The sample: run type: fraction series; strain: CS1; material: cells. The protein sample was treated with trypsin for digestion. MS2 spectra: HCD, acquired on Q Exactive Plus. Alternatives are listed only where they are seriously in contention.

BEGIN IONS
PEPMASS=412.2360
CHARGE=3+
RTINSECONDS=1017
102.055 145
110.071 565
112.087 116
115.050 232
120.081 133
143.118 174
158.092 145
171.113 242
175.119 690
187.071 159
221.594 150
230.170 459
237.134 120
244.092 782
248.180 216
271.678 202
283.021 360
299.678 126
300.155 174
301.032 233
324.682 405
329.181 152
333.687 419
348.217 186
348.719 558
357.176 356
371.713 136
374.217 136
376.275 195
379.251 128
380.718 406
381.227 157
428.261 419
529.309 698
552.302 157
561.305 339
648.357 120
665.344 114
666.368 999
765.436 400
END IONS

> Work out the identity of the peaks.
mz,ion
175.12,y(1)
428.26,y(4)
529.31,y(5)
666.37,y(6)
333.69,y(6)^2
765.44,y(7)
561.31,y(11)^2
171.11,b(2)
357.18,b(4)
158.09,y(1)-NH3
648.36,y(6)-H2O
324.68,y(6)-H2O^2
374.22,y(7)-H2O^2
552.30,y(11)-H2O^2
143.12,a(2)
329.18,a(4)
115.05,GG internal
187.07,GE internal
237.13,VH internal
244.09,GGE internal
300.16,GEL internal
102.06,immonium E
110.07,immonium H
112.09,immonium R-NH3

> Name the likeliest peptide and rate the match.
* LGGELVHTGPVR | high

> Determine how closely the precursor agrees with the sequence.
The error is +2.6 ppm, given a calculated m/z of 412.2349.